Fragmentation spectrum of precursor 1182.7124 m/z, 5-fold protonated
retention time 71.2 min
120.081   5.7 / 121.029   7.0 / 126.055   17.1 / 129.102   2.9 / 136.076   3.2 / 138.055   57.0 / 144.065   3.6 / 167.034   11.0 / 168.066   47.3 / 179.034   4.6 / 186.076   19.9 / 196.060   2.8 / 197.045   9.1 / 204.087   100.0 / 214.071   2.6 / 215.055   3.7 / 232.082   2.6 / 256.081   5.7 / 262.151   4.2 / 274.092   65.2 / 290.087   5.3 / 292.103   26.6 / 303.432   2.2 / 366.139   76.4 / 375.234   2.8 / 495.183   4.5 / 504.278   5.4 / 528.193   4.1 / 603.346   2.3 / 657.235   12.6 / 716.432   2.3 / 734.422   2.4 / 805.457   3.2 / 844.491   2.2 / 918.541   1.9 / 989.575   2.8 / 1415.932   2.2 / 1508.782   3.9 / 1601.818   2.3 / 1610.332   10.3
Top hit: VVHAVEVALATFNAESN[+2892.9899]GSYLQLVEISR
Match probability: 90%
Molecular formula: C243H390N44O124; Monoisotopic mass: 5908.5564 Da; Intensity explained: 85%; Cleavages seen: 10 of 27; Protein match: Alpha-2-HS-glycoprotein (AHSG, P12763); Residues: 160-187; Protein's organism: Bos taurus; Residues the ladder does not order: V1-V7, T11-L21, S27-R28
Ions assigned: 204.087 is HexNAc oxonium; 366.139 is HexHexNAc oxonium; 274.092 is NeuAc-H2O oxonium; 138.055 is HexNAc fragment oxonium; 168.066 is HexNAc-2H2O oxonium; 292.103 is NeuAc oxonium; 186.076 is HexNAc-H2O oxonium; 657.235 is HexHexNAcNeuAc oxonium; 1610.332 is Y1 2+; 120.081 is immonium F; 504.278 is y4; 290.087 is NeuGc-H2O oxonium; 262.151 is y2; 528.193 is Hex2HexNAc oxonium; 1508.782 is Y0 2+; 144.065 is HexNAc fragment oxonium; 136.076 is immonium Y; 805.457 is b8; 989.575 is b10; 375.234 is y3; 734.422 is b7; 603.346 is y5; 716.432 is y6; 844.491 is y7; 918.541 is b9

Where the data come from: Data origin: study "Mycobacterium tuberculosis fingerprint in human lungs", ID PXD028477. The study's record names Homo sapiens and Mycobacterium tuberculosis H37Rv. Sample details: material: exhaled breath condensate; extract: total protein, trypsin digest. For digestion, trypsin was used. Spectra from Q Exactive HF-X.